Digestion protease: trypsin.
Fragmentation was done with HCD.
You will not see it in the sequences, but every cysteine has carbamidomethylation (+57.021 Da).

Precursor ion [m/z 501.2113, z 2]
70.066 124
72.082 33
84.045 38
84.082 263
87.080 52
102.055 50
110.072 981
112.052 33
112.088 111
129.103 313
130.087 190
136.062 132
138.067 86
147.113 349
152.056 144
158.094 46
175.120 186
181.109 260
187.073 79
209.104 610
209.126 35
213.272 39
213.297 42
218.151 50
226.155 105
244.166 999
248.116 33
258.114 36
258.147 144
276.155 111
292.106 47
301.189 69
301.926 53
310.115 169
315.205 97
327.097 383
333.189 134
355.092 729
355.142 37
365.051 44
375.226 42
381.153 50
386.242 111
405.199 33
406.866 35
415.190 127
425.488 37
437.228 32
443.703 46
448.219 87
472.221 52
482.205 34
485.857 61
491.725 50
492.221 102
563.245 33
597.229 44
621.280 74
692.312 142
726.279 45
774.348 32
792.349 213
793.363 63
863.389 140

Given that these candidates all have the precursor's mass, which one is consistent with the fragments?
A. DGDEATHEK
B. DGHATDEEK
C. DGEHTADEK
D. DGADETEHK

B (DGHATDEEK). b and y ions matched: 5 for A, 12 for B, 5 for C and 3 for D.

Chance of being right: 0.99
Ion assignments: imm(E-H2O) (84.045), imm(K-NH3) (84.082), imm(E) (102.055), imm(H) (110.072), y(1)-H2O (129.103), y(1)-NH3 (130.087), y(1) (147.113), y(2)-H2O (258.147), y(2) (276.155), b(3)-H2O (292.106), b(3) (310.115), b(4) (381.153), y(3) (405.199), y(7)^2+ (415.190), y(8)^2+ (443.703), b(5) (482.205), b(6) (597.229), y(5) (621.280), y(6) (692.312), b(7) (726.279)
Looks chimeric with: HATQDDASR, charge 2, m/z 500.73; its peaks: y(1) (175.120), b(2) (209.104), y(3) (333.189), y(4) (448.219), y(5) (563.245), y(7) (792.349), y(8) (863.389)